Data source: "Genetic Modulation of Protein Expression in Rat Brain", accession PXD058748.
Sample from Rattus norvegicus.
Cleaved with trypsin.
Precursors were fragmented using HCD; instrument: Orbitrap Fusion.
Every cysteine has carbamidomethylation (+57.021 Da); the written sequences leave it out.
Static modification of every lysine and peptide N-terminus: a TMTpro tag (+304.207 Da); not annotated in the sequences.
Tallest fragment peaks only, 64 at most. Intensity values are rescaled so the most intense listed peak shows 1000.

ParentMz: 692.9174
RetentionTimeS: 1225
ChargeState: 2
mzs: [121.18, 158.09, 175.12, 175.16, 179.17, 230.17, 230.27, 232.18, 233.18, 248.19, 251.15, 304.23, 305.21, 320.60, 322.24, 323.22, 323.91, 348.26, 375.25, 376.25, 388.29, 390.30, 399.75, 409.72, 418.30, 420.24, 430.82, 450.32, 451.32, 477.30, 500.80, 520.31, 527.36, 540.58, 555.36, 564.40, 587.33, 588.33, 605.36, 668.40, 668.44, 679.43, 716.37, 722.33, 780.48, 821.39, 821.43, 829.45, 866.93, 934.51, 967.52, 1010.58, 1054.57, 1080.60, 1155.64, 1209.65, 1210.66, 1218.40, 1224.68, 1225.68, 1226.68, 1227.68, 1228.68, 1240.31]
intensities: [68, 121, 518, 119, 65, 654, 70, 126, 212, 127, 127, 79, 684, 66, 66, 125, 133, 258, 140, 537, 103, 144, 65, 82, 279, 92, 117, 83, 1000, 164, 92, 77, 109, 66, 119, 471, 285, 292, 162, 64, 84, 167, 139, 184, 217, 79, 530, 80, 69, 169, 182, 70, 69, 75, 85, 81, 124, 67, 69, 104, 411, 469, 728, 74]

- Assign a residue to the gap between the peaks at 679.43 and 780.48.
  Gap 101.05: threonine (T), residue mass 101.05.

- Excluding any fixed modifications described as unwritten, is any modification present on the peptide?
  Nope.

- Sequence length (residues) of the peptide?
  Number of residues: 7.

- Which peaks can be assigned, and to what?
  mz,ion
305.21,whole tag
348.26,a1
376.25,b1
451.32,y1
477.30,b2
564.40,y2
588.33,b3-NH3
605.36,b3
679.43,y3
780.48,y4
821.43,b5
934.51,b6

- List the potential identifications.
  ATQTDIK
Probability correct: 0.98

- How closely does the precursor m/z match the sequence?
  From the calculated m/z, 692.9182, an error of -1.2 ppm follows.

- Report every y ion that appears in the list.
  y1, y2, y3 and y4.

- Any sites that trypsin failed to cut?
  No missed sites.

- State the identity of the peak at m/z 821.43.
  It is b5 at m/z 821.43: the first 5 residues (ATQTD), charge 1+.